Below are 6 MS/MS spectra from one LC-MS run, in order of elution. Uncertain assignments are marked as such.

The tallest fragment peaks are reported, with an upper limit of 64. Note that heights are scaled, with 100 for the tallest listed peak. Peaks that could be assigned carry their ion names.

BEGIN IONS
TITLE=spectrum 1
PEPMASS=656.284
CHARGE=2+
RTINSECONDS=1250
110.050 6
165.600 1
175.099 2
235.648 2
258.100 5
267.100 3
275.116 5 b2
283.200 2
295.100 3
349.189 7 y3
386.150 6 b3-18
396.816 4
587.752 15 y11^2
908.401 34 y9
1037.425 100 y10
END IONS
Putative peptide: HHEASSQADSSR
Confidence: 0.90
Molecular formula: C50H78N20O22; Measured neutral mass: 1310.553 Da

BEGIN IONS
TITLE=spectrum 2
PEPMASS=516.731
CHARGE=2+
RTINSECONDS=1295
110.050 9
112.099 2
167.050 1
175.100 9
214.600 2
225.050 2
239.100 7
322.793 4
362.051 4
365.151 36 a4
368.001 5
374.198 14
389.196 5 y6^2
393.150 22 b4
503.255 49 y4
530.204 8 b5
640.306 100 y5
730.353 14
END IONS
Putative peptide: (pyro)-QGSHHEQAR
Confidence: 0.90
Molecular formula: C41H61N17O15; Measured neutral mass: 1031.447 Da

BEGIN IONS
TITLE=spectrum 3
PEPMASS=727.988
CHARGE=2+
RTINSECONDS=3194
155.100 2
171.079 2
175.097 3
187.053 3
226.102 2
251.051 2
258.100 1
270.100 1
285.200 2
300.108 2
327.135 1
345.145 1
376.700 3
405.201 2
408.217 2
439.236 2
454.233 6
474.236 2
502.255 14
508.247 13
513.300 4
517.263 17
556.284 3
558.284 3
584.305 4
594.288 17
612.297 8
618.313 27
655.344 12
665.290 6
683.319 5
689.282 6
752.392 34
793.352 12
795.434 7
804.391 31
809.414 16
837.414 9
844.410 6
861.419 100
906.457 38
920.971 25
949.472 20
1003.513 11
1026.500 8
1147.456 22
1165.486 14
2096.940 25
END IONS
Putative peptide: unidentified
Measured neutral mass: 1453.961 Da

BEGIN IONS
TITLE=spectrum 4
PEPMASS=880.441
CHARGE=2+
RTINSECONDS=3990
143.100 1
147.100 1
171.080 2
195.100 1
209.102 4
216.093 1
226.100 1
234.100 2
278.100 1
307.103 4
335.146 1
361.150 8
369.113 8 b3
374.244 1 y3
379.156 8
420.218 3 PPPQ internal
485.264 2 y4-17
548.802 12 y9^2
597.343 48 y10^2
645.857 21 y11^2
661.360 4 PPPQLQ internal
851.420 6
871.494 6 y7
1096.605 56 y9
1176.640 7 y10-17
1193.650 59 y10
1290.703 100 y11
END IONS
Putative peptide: (pyro)-QPC(cam)TPPPQLQQQQVK
Confidence: 0.90
Molecular formula: C76H122N22O24S; Measured neutral mass: 1758.867 Da

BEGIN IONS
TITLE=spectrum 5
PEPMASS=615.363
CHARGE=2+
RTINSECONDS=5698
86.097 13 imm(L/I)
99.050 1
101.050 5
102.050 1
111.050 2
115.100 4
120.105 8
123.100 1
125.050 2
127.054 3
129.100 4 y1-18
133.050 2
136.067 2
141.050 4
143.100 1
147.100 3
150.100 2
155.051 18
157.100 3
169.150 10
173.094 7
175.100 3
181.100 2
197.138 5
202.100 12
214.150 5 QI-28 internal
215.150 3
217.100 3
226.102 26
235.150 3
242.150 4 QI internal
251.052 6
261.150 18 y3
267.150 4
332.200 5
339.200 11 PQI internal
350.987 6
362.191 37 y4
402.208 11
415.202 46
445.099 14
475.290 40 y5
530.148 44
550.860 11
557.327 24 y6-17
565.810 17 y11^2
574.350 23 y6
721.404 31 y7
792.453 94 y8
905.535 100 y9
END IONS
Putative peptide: VPQIAFVITGGK
Confidence: 0.99
Molecular formula: C58H96N14O15; Measured neutral mass: 1228.711 Da

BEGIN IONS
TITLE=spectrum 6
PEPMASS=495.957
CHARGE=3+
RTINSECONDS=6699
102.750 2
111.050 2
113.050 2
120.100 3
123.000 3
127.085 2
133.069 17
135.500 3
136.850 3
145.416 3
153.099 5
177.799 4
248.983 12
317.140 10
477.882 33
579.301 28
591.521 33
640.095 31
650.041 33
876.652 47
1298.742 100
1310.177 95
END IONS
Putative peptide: no confident match
Measured neutral mass: 1484.849 Da

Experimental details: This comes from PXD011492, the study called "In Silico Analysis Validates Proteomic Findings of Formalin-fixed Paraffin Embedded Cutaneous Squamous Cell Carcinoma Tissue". Sample organism: Homo sapiens. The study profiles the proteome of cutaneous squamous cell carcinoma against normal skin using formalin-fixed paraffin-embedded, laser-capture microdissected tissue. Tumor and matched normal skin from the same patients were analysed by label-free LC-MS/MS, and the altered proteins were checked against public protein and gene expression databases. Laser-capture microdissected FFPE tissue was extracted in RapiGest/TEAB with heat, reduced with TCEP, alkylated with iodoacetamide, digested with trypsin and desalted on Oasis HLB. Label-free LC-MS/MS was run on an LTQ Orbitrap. Experimental condition: material: skin tissue, formalin-fixed paraffin-embedded, laser-capture microdissected; clinical group: normal skin. Proteolysis was carried out with trypsin. Recorded on LTQ Orbitrap.